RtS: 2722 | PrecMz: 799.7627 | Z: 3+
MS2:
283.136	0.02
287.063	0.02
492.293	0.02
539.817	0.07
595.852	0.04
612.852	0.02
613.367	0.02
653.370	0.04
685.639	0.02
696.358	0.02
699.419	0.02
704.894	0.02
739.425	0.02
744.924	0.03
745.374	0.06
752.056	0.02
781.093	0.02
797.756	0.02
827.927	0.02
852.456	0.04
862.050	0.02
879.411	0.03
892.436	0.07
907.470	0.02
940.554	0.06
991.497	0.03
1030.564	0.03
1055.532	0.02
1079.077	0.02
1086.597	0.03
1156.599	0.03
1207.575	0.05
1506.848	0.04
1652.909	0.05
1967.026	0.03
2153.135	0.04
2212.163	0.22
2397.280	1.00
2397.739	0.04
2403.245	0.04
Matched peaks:
- 595.852: b12++
- 653.370: b13++
- 745.374: y7+
- 892.436: y8+
- 940.554: b10+
- 991.497: y9+
- 1207.575: y11+
- 1652.909: b16+
- 2212.163: y21+
- 2397.280: precursor+
Best match: GKGPFVVIAAHLDTVFPEGTDVK (0.90)
Theoretical neutral mass: 2396.2740 Da; Intensity explained: 66%; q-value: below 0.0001; Source protein: Aminoacyl-histidine dipeptidase (CCNA_03127, A0A0H3CE08); Species: Caulobacter vibrioides; Observed mass: 2396.266 Da

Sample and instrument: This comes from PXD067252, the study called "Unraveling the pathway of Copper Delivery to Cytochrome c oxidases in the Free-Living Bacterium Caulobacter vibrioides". This one is from Caulobacter vibrioides NA1000. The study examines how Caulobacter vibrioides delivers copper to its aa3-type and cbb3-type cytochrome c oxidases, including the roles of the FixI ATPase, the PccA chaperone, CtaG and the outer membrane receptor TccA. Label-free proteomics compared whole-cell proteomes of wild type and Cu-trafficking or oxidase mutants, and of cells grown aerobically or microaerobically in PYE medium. enzyme=trypsin. Acquisition was done on timsTOF Pro.